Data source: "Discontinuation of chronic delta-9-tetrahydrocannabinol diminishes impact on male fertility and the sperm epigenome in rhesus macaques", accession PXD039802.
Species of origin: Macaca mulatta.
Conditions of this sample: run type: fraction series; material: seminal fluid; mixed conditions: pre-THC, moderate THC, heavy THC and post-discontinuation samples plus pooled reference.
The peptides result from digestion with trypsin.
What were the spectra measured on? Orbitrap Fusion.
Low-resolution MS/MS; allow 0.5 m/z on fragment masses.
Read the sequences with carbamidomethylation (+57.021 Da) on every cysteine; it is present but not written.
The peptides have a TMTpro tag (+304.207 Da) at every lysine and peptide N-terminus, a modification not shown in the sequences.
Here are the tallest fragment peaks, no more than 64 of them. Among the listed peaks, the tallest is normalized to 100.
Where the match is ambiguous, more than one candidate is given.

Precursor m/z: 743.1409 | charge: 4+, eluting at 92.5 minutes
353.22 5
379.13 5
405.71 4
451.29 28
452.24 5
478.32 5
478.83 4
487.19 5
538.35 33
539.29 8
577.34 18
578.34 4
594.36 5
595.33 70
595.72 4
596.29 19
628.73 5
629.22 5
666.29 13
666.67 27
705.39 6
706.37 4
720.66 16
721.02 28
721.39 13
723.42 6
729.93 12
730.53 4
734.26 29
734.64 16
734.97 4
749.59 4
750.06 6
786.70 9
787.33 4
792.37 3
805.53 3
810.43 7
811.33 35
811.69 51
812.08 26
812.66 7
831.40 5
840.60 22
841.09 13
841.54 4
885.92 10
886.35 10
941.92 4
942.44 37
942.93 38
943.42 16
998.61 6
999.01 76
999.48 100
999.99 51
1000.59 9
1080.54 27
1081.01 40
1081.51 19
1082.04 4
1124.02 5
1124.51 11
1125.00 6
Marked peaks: 451.29 y1; 538.35 y2; 595.33 y3; 723.42 y4; 810.43 y5; 886.35 b13^2+; 942.93 b14^2+; 999.48 b15^2+; 1081.01 b16^2+; 1124.51 b17^2+; 577.34 y3-H2O; 705.39 y4-H2O; 452.24 y1 iso1; 539.29 y2 iso1
Suggested sequence: SVSVVETDYDHYALLYSQGSK (prob. 0.90)
Formula: C121[13C]14H207N27[15N]4O43
Matched intensity: 35%
Cleavages seen: 8 of 20
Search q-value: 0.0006